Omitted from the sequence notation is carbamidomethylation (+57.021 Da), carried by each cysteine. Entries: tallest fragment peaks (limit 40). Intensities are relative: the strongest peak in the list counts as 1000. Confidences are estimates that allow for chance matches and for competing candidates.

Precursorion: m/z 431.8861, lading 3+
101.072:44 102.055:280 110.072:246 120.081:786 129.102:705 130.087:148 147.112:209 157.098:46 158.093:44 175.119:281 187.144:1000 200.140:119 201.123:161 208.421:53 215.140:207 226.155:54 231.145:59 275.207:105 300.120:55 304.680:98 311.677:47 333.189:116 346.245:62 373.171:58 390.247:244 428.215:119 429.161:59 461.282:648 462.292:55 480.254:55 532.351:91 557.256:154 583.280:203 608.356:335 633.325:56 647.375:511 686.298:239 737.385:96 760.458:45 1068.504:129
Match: KPSDEEFASRK (high, 99%)
PTMs: none
Bond coverage: 9 of 10
Protein: Rho guanine nucleotide exchange factor 7 (ARHGEF7, Q14155)
Neutral mass: 1292.636 Da
Order not fixed by the main ion series: S9-R10
Explained peaks: imm(E) (102.055), imm(F) (120.081), y1-H2O (129.102), y1-NH3 (130.087), y1 (147.112), b3++ (157.098), b2 (226.155), y4++ (231.145), int PSD (300.120), y5++ (304.680), y3 (390.247), b4 (428.215), int PSDE (429.161), y4 (461.282), b5 (557.256), y10++ (583.280), y5 (608.356), b6 (686.298), y6 (737.385), y9 (1068.504)

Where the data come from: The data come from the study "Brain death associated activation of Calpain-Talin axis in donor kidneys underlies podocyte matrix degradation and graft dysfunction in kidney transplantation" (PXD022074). Sample organism: Homo sapiens. Experimental condition: run type: fraction series; material: kidney cortex biopsy, pooled; fraction: gel slice 10. Digest: trypsin. Spectra were acquired on Q Exactive HF.